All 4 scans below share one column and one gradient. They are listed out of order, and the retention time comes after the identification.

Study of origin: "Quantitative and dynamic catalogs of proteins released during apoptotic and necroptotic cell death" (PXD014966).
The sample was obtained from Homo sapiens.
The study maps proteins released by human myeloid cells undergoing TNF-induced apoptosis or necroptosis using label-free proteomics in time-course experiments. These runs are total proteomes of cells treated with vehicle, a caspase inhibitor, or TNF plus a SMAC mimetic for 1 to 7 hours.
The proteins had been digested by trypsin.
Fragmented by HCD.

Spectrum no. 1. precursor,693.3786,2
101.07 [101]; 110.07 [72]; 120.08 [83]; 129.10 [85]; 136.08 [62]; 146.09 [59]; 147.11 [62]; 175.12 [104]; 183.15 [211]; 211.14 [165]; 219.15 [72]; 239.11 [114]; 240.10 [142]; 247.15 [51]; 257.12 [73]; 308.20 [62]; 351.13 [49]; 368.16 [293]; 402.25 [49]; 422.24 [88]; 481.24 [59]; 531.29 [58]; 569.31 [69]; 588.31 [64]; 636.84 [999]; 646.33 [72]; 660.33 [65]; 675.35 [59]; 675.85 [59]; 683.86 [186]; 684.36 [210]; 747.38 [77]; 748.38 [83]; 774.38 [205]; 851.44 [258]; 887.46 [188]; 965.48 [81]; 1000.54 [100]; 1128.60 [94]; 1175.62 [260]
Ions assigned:
147.11 y1 +K
569.31 y6
851.44 y9 +PGQ
965.48 y10 +N
1175.62 y12 +PL
588.31 y12^2+
636.84 y13^2+ +P
211.14 b2 +IP
308.20 b3 +P
129.10 y1-H2O
183.15 a2
422.24 int. PPLN
101.07 Q immonium
Leading candidate: IPPLNPGQGPGPNK (confidence 0.99)
Apparently also in the isolation window: QQQLLNEENLR, charge 2, m/z 692.86; its peaks: y1 175.12, b2 257.12, y3 402.25, y4 531.29, y5 660.33, y6 774.38, y7 887.46, y8 1000.54, y9 1128.60
RT (min): 47.1

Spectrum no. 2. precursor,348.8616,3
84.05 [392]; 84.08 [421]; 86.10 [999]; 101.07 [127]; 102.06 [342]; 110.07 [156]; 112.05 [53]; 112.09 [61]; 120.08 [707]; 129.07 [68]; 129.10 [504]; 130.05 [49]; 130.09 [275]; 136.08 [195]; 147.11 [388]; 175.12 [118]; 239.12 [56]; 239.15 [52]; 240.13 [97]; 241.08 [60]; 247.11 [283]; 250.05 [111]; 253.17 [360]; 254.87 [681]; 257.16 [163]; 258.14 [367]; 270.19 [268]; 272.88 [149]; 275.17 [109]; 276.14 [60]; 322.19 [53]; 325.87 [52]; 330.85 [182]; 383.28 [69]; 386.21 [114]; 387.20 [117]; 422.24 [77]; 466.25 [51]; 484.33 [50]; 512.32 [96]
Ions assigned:
147.11 y1 +K
275.17 y2 +Q
466.25 y7^2+
270.19 b2 +LR
383.28 b3 +L
512.32 b4 +E
129.10 y1-H2O
130.09 y1-NH3
257.16 y2-H2O
258.14 y2-NH3
386.21 y3-H2O
253.17 b2-NH3
484.33 a4
84.05 E-H2O immonium
84.08 K-NH3 immonium
86.10 L/I immonium
101.07 Q immonium
102.06 E immonium
112.09 R-NH3 immonium
Leading candidate: LRLEEEQK (confidence 0.99)
RT (min): 21.0

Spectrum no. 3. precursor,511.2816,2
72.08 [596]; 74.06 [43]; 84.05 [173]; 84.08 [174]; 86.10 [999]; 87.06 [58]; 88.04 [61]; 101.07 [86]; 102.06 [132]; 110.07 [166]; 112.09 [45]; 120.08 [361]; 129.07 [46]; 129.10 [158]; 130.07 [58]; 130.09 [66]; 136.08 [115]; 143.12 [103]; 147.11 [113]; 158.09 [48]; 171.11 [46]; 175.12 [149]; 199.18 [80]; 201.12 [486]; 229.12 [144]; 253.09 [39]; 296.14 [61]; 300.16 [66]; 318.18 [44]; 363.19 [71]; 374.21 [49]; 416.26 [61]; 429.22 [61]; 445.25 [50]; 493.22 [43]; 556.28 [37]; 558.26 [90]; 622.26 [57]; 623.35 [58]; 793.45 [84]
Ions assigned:
147.11 y1 +K
363.19 y3 +TD
623.35 y5 +FI
793.45 y7 +AV
229.12 b2 +DI
300.16 b3 +A
129.10 y1-H2O
130.09 y1-NH3
88.04 a1
201.12 a2
143.12 int. AV-CO
171.11 int. AV
318.18 int. AVF
72.08 V immonium
74.06 T immonium
84.08 K-NH3 immonium
86.10 L/I immonium
120.08 F immonium
Leading candidate: DIAVFITDK (confidence 0.99)
RT (min): 73.0

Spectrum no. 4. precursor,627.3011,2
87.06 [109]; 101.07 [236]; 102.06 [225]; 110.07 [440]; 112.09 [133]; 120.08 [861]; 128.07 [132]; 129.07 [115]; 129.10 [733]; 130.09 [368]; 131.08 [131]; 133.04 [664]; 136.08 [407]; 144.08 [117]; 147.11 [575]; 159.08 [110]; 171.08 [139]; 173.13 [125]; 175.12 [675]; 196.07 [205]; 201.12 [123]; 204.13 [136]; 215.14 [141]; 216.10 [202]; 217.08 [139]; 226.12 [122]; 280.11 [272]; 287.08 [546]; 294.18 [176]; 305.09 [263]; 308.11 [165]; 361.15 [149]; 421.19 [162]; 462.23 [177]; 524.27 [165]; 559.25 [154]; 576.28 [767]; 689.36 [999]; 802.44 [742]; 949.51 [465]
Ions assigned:
175.12 y1 +R
462.23 y4 +TAD
576.28 y5 +N
689.36 y6 +I
802.44 y7 +L
949.51 y8 +F
305.09 b3 +GSC[+57.0215]
559.25 y5-NH3
287.08 b3-H2O
216.10 int. NT
280.11 int. C[+57.0215]F-CO
308.11 int. C[+57.0215]F
421.19 int. C[+57.0215]FL
87.06 N immonium
112.09 R-NH3 immonium
120.08 F immonium
133.04 C(cam) immonium
Leading candidate: GSC[+57.0215]FLINTADR (confidence 0.99)
RT (min): 55.8